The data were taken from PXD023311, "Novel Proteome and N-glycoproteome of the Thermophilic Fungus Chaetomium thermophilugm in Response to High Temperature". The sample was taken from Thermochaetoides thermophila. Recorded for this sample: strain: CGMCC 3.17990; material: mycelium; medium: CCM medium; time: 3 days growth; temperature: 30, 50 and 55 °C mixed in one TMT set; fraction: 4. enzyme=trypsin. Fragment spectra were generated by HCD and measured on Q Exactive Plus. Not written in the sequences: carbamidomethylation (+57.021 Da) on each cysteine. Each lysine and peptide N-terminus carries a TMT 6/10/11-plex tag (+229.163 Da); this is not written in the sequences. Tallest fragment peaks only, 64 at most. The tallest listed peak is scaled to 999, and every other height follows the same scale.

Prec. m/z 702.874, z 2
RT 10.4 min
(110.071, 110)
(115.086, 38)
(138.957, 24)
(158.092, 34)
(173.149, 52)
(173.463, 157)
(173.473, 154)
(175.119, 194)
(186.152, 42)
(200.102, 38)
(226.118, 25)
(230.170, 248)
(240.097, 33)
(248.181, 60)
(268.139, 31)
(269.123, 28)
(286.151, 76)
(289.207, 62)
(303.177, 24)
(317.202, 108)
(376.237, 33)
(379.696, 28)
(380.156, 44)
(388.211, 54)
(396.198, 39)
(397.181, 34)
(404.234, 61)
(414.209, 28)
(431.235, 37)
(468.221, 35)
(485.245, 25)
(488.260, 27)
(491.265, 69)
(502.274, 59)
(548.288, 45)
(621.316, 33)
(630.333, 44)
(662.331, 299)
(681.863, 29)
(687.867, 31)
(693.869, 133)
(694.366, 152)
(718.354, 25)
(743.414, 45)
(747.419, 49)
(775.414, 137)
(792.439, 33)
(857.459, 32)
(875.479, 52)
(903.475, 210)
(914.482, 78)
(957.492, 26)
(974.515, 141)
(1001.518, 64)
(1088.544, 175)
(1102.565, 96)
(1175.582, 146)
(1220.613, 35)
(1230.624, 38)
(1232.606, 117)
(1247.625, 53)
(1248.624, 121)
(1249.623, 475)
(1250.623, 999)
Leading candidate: SSSGNLQAQQR (prob. 0.99)
Mods: only the fixed ones | Explained intensity: 48% | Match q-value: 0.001 | From protein: Actin cytoskeleton-regulatory complex protein SLA1 (CTHT_0003190, G0RZJ6) | Location: 556-566 | Organism: Chaetomium thermophilum | Measured neutral mass: 1403.733 Da | Order taken from the database: none
Ion assignments:
ion	m/z
y1	175.119
y2	303.177
y3	431.235
y4	502.274
y5	630.333
y6	743.414
y7	857.459
y8	914.482
y9	1001.518
y10	1088.544
b1	317.202
b2	404.234
b3	491.265
b4	548.288
b5	662.331
b6	775.414
b7	903.475
b8	974.515
b9	1102.565
b10	1230.624
y1-NH3	158.092
y2-NH3	286.151
y3-NH3	414.209
y4-NH3	485.245
b8-NH3	957.492
a1	289.207
a2	376.237
a6	747.419
a7	875.479
parent-H2O++	693.869
parent-NH3++	694.366
int(QA)	200.102
intact tag	230.170